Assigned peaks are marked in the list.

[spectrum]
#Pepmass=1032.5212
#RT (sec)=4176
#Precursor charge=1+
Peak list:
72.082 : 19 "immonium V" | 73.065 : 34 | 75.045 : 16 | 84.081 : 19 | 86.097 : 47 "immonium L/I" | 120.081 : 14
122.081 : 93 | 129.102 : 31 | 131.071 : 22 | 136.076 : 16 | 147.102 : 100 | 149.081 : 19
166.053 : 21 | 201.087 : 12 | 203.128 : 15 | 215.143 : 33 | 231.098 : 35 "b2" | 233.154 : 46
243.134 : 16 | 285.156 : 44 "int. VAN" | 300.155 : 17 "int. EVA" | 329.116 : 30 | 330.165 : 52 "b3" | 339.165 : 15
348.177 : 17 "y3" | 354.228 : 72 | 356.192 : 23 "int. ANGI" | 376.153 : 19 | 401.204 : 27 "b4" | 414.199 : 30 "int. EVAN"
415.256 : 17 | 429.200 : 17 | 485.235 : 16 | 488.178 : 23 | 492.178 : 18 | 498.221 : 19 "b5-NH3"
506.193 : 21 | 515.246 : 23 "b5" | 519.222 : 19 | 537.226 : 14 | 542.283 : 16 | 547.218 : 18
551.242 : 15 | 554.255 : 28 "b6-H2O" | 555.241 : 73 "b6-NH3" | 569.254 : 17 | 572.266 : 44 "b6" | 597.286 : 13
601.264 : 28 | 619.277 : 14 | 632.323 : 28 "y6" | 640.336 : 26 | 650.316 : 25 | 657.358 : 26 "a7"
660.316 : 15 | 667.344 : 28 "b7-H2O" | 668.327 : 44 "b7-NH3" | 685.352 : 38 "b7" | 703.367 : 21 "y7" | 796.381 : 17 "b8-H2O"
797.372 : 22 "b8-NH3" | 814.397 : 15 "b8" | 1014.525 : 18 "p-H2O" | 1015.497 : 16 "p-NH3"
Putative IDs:
1. TEVANGIESL (prob. 0.98)
Elemental formula: C43H73N11O18 | Theoretical neutral mass: 1031.5135 Da | Explained intensity: 44% | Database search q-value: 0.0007 | Taxon: Homo sapiens

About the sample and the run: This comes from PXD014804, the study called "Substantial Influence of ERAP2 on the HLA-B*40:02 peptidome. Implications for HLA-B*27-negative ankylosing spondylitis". The sample material stems from Homo sapiens. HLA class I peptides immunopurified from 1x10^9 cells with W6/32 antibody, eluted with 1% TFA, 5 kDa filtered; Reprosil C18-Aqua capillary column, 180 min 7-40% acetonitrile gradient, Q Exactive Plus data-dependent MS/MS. The sample: strain: HMy2.C1R transfected with HLA-B*40:02; material: B lymphoblastoid cells; extract: HLA class I-bound peptides (W6/32 immunoaffinity, acid elution). Data were acquired on peptides that had not been treated with a protease. For these spectra the fragmentation method was HCD.